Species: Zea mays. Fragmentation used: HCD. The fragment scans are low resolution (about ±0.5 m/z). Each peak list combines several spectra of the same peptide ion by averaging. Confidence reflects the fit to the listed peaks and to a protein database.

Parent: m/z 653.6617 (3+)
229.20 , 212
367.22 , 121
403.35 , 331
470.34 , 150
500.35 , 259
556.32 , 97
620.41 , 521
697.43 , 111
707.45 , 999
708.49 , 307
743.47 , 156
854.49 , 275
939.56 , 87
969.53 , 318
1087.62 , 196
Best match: GKLDLESEPWPSISDSAK (fairly confident)
Elemental formula: C86H135N21O31
Bond coverage: 5 of 17
Order not fixed by the main ion series: G1-S7, W10-P11, I13-K18
What each peak is: 620.41 y(6), 707.45 y(7), 1087.62 y(10), 743.47 b(7), 969.53 b(9), 854.49 b(8)-H2O, 708.49 y(7) isotope